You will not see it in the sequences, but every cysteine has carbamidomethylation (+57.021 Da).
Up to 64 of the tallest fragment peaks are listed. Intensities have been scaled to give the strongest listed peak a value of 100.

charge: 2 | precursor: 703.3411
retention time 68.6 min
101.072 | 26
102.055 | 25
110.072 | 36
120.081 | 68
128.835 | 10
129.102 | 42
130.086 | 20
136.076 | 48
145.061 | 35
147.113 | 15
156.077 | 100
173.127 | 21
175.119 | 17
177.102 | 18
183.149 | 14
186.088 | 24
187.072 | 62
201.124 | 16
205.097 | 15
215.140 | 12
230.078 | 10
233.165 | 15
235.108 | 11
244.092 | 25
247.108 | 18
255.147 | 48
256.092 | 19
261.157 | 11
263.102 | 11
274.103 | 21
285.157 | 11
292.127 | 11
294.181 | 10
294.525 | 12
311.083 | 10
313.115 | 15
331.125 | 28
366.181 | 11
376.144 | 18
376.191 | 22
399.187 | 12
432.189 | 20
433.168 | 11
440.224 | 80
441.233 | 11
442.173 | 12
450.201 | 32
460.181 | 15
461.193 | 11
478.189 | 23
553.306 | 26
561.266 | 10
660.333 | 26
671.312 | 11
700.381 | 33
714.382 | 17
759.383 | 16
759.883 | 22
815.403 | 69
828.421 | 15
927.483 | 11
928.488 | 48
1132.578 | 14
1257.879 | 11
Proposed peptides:
1) SGEGFIDFIGQVH (confidence 0.99)
Modified residues: none; Chemical formula: C64H92N16O20; Theoretical neutral mass: 1404.6674 Da; Precursor mass error: +0.2 ppm; Matched intensity: 63%; Observed mass: 1404.668 Da; Specificity: one end was not made by the enzyme; Order not shown by the fragments: S1-G2, G10-Q11
Fragment annotation: 101.072 (imm. Q); 102.055 (imm. E); 110.072 (imm. H); 120.081 (imm. F); 145.061 (b2); 156.077 (y1); 177.102 (int(GF-CO)); 186.088 (int(GQ)); 187.072 (int(GE)); 205.097 (int(GF)); 235.108 (int(DF-CO)); 244.092 (int(GEG)); 255.147 (y2); 256.092 (b3-H2O); 263.102 (int(DF)); 274.103 (b3); 285.157 (int(GQV)); 313.115 (b4-H2O); 331.125 (b4); 366.181 (y3-NH3); 440.224 (y4); 450.201 (a5); 460.181 (b5-H2O); 478.189 (b5); 553.306 (y5); 700.381 (y6); 815.403 (y7); 928.488 (y8); 1132.578 (y10)

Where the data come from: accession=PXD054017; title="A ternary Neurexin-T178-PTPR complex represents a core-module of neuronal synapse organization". Organisms in this study: Mus musculus and Rattus norvegicus. Enzyme used for proteolysis: trypsin.